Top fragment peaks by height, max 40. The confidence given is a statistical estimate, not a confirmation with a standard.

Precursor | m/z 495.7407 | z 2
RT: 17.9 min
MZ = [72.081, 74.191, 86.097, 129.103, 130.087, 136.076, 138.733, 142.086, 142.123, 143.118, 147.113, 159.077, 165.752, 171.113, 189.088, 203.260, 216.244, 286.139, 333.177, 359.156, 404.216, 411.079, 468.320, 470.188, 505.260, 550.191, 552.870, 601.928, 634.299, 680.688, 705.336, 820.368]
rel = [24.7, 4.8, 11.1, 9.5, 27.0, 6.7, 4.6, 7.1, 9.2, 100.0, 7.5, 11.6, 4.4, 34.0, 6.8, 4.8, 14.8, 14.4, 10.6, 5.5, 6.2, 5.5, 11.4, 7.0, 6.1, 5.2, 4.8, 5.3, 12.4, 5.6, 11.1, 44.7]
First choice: AVDAETAE[Carbamidomethyl]K
Assignment confidence: fairly confident
Other candidates: none in contention
Elemental formula: C40H67N11O18 | Theoretical neutral mass: 989.4666 Da | Precursor mass error: +0.3 ppm | Source protein: Immunoglobulin G-binding protein G (spg, P06654) | Species: Streptococcus sp. | Measured neutral mass: 989.467 Da
Labelled peaks: 72.08 [Imm-V], 129.10 [y1-H2O], 130.09 [y1-NH3], 143.12 [a2], 147.11 [y1], 171.11 [b2], 286.14 [b3], 333.18 [y2], 359.16 [int TAE[Carbamidomethyl]], 404.22 [y3], 505.26 [y4], 634.30 [y5], 705.34 [y6], 820.37 [y7]

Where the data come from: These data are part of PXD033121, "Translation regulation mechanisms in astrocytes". The sample is from Mus musculus. Proteins were subjected to digestion with trypsin. The fragmentation method was HCD, and the measurements were made on Q Exactive HF.